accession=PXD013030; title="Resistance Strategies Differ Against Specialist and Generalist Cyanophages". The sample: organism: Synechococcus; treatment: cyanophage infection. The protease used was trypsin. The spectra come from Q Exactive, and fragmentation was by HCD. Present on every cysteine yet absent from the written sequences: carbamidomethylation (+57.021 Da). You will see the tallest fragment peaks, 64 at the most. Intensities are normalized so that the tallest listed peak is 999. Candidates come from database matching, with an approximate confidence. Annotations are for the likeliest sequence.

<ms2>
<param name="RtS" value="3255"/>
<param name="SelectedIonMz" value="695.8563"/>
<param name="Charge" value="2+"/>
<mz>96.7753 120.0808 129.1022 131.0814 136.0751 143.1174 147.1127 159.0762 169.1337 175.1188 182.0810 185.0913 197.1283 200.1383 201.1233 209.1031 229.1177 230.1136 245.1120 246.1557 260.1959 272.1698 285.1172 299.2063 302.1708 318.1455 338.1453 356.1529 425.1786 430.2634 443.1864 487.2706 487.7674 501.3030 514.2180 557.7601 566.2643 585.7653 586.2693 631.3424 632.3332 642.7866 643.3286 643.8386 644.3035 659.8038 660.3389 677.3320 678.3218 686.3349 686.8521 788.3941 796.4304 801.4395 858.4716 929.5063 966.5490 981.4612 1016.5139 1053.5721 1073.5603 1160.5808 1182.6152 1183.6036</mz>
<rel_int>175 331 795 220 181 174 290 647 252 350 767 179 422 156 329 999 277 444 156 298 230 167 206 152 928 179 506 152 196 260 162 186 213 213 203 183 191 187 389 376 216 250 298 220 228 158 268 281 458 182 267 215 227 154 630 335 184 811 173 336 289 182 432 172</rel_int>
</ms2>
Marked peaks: 147.1127 [y1], 260.1959 [y2], 796.4304 [y7], 966.5490 [y9], 1053.5721 [y10], 1182.6152 [y11], 660.3389 [y12^2], 209.1031 [b2], 338.1453 [b3], 425.1786 [b4], 566.2643 [b11^2], 129.1022 [y1-18], 686.8521 [parent-18^2]
Peptide matches:
#1 AHESGIHQDGVLK, near certain, 99%
Mods: none
Formula: C59H95N19O20
Theoretical neutral mass: 1389.7001 Da
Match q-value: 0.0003
Neutral mass: 1389.698 Da
Specificity: one end was not made by the enzyme